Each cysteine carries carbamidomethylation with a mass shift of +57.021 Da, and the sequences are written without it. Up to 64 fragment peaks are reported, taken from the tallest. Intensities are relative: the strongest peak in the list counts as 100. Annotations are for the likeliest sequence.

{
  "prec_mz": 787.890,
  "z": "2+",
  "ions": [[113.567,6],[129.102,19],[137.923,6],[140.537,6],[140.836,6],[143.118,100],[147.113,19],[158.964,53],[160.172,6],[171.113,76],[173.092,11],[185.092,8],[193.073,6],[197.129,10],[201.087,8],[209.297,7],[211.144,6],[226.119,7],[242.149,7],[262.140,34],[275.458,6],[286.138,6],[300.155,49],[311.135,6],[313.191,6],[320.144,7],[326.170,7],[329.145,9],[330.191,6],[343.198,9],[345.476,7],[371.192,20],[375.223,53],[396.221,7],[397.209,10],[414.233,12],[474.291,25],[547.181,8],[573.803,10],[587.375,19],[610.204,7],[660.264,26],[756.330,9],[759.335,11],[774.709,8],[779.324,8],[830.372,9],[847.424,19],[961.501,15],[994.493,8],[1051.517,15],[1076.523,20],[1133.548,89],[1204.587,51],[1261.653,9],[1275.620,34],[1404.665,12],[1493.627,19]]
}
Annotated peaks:
  129.102 y1-18
  143.118 a2
  147.113 y1
  171.113 b2
  173.092 int(EA-28)
  201.087 int(EA)
  262.140 y2
  300.155 b3
  329.145 int(EAAG)
  343.198 a4
  371.192 b4
  375.223 y3
  474.291 y4
  587.375 y5
  961.501 y8
  1076.523 y9
  1133.548 y10
  1204.587 y11
  1275.620 y12
  1404.665 y13
Peptide call: GIEAAGDCDVLVLDK
Certainty: almost certain
PTMs: only the fixed ones
Backbone bonds with an ion: 11 of 14
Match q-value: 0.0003
Order not shown by the fragments: G1-I2, C8-V10

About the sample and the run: The sample was obtained from Nitrososphaera viennensis EN76. Experimental condition: strain: EN76; material: membrane fraction; medium: freshwater medium with ammonium chloride and pyruvate; setting: continuous bioreactor culture; extract: n-dodecyl-beta-D-maltoside solubilised membrane proteins, gel bands. For digestion, trypsin was used. Instrument for these spectra: Q Exactive HF. The peak lists were processed by MaxQuant, which moves fragments of known charge to their 1+ m/z.